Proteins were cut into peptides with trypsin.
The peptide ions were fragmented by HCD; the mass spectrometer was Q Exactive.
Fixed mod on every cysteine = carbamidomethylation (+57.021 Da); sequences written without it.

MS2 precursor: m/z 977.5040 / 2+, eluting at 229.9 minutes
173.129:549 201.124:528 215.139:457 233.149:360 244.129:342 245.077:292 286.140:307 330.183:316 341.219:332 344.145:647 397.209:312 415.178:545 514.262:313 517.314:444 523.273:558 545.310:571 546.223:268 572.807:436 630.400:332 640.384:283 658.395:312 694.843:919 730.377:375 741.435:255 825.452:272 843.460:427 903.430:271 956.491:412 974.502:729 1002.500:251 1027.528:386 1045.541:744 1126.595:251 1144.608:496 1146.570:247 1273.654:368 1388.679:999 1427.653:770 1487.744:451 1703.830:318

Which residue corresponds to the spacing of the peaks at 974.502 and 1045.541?
Measured gap 71.039 versus residue mass 71.037: a match to alanine (A).

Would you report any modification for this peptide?
None.

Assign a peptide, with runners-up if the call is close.
EIDKPFLMAVEDVFSIT
Confidence in the match: 99%

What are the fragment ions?
y2 +IT 233.149, b6 730.377, b7 +L 843.460, b8 +M 974.502, b9 +A 1045.541, b9^2 523.273, b10 +V 1144.608, b10^2 572.807, b11 +E 1273.654, b12 +D 1388.679, b12^2 694.843, b13 +V 1487.744, b7-18 825.452, b8-18 956.491, b9-18 1027.528, b10-18 1126.595, b15-18 1703.830, a2 215.139, int. SI-28 173.129, int. SI 201.124, int. DK 244.129, int. ED 245.077, int. VED 344.145

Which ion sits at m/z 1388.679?
The signal at m/z 1388.679 is annotated b12: the first 12 residues (EIDKPFLMAVED), charge 1+.

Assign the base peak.
m/z 1388.679 = b12; the first 12 residues (EIDKPFLMAVED), charge 1+.

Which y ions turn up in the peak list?
y2.

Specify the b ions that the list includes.
b6, b7, b8, b9, b10, b11, b12 and b13.